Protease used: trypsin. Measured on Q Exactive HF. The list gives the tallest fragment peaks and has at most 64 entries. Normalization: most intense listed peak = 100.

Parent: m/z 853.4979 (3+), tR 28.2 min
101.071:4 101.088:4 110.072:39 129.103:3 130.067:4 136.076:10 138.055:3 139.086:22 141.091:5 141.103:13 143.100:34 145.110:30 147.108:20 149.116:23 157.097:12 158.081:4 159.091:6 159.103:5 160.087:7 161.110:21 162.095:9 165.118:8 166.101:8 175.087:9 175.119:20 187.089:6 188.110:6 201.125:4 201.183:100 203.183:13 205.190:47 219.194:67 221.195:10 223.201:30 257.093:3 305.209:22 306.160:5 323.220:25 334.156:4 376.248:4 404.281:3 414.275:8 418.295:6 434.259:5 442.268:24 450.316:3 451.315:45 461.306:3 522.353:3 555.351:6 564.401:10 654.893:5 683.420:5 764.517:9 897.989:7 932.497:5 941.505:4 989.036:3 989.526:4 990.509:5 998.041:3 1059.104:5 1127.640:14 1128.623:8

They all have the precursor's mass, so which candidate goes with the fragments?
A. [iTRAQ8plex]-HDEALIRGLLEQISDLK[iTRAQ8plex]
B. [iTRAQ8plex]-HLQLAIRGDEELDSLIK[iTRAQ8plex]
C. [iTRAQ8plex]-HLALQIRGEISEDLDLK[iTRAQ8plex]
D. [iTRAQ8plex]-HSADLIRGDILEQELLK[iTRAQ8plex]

B. b and y ions matched in the spectrum: 5 for A, 11 for B, 6 for C and 6 for D.

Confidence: very strong, 99%
Marked peaks:
101.071	imm Q
110.072	imm H
305.209	whole tag
414.275	a1
442.268	b1
451.315	y1
555.351	b2
564.401	y2
654.893	b9^2
683.420	b3
764.517	y4
897.989	b13^2
932.497	b14-H2O^2
941.505	b14^2
989.036	b15-H2O^2
989.526	b15-NH3^2
998.041	b15^2
1059.104	y16^2